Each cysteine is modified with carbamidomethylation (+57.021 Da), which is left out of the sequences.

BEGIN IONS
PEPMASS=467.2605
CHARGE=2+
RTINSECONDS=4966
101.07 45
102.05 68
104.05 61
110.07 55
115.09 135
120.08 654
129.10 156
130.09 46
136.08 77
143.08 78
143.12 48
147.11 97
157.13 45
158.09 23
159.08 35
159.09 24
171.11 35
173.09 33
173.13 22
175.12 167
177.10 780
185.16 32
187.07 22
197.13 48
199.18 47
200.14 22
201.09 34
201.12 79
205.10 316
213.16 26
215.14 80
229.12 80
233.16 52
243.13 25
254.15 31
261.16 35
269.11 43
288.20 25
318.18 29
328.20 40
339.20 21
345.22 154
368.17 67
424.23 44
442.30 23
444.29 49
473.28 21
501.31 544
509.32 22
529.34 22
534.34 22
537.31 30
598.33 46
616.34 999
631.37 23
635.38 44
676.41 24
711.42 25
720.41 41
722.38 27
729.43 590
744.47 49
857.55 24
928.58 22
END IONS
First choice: GFIDGVGIR
Conf.: secure
PTMs: none
Theoretical neutral mass: 932.5080 Da
Error: -1.6 ppm
Matched intensity: 71%
Cleavages seen: 7 of 8
Observed mass: 932.506 Da
Stretches of unproven order: G1-F2
Identified fragments: 120.08 immonium F, 143.12 internal-GI-CO, 158.09 y1-NH3, 171.11 internal-GI, 175.12 y1, 177.10 a2, 201.12 internal-ID-CO, 205.10 b2, 229.12 internal-ID, 233.16 internal-FI-CO, 261.16 internal-FI, 288.20 y2, 318.18 b3, 328.20 y3-NH3, 345.22 y3, 444.29 y4, 501.31 y5, 598.33 y6-H2O, 616.34 y6, 711.42 y7-H2O, 729.43 y7

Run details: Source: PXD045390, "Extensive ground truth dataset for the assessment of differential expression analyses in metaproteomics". Digestion: trypsin. Precursors were fragmented using HCD; instrument: Orbitrap Exploris 480.